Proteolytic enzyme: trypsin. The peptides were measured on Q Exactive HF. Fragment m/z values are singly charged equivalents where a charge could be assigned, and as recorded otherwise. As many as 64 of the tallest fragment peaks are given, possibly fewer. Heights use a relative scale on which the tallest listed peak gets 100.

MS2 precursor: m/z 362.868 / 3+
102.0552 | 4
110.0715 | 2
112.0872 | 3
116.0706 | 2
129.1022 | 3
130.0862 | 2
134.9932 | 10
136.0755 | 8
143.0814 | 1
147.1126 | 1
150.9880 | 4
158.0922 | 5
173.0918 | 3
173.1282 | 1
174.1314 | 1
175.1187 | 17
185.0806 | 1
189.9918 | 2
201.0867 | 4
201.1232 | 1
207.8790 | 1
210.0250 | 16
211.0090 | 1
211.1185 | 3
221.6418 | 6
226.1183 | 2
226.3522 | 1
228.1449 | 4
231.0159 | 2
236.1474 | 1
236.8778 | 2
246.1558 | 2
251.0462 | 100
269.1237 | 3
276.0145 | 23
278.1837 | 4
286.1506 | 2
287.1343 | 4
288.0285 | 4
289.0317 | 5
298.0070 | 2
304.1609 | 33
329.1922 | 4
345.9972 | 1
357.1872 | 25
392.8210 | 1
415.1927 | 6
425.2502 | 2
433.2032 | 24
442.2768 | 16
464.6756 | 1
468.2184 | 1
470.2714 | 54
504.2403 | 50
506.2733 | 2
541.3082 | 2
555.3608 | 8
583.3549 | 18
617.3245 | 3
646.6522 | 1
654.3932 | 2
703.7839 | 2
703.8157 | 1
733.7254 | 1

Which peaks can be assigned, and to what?
imm. E (102.0552), imm. R-17 (112.0872), y(1)-17 (158.0922), AE-28 internal (173.0918), y(1) (175.1187), AE internal (201.0867), b(2)-17 (211.1185), b(2) (228.1449), y(2)-18 (286.1506), y(2)-17 (287.1343), y(2) (304.1609), a(3) (329.1922), b(3) (357.1872), y(3)-18 (415.1927), y(3) (433.2032), a(4) (442.2768), b(4) (470.2714), y(4) (504.2403), a(5) (555.3608), b(5) (583.3549), y(5) (617.3245), b(6) (654.3932)

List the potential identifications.
ARELLAEER (99%)